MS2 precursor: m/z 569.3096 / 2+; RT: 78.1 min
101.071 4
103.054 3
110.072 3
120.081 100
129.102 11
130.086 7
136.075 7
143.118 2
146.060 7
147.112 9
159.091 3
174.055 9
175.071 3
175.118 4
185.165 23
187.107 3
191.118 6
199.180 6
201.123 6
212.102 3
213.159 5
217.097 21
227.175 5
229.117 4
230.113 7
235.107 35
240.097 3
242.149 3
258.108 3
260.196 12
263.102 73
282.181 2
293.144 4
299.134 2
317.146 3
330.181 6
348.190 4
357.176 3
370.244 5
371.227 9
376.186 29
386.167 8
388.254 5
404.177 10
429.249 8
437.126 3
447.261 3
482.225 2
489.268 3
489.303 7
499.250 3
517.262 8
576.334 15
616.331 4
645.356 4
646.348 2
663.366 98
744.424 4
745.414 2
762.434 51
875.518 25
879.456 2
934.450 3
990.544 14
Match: FDLVSSTQLK [secure]
Theoretical neutral mass: 1136.6077 Da; Share of listed intensity explained: 80%; Backbone bonds with an ion: 9 of 9; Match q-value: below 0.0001; Observed mass: 1136.605 Da
Assigned peaks:
101.071 4 imm(Q)
103.054 3 ?
110.072 3 ?
120.081 100 imm(F)
129.102 11 y1-H2O+
130.086 7 y1-NH3+
136.075 7 ?
143.118 2 ?
146.060 7 ?
147.112 9 y1+
159.091 3 ?
174.055 9 ?
175.071 3 SS internal
175.118 4 ?
185.165 23 LV-CO internal
187.107 3 VS internal
191.118 6 ?
199.180 6 ?
201.123 6 DL-CO internal
212.102 3 TQ-H2O internal
213.159 5 LV internal
217.097 21 ?
227.175 5 ?
229.117 4 DL internal
230.113 7 TQ internal
235.107 35 a2+
240.097 3 ?
242.149 3 QL internal
258.108 3 ?
260.196 12 y2+
263.102 73 b2+
282.181 2 ?
293.144 4 ?
299.134 2 STQ-H2O internal
317.146 3 STQ internal
330.181 6 ?
348.190 4 a3+
357.176 3 ?
370.244 5 y3-H2O+
371.227 9 y3-NH3+
376.186 29 b3+
386.167 8 ?
388.254 5 y3+
404.177 10 SSTQ internal
429.249 8 ?
437.126 3 ?
447.261 3 ?
482.225 2 ?
489.268 3 ?
489.303 7 y4+
499.250 3 ?
517.262 8 ?
576.334 15 y5+
616.331 4 ?
645.356 4 y6-H2O+
646.348 2 ?
663.366 98 y6+
744.424 4 y7-H2O+
745.414 2 y7-NH3+
762.434 51 y7+
875.518 25 y8+
879.456 2 ?
934.450 3 ?
990.544 14 y9+

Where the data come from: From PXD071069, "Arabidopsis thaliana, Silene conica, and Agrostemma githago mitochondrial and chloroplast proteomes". The sample: organism: Arabidopsis thaliana; strain: Col-0; material: purified chloroplasts from rosette leaves; time: about 9 weeks after sowing; medium: potting mix, short day (10 h light); extract: PreOmics iST lysis, S-trap tryptic digest. The protease used was trypsin. The instrument in this experiment was Q Exactive HF; ions were fragmented by HCD.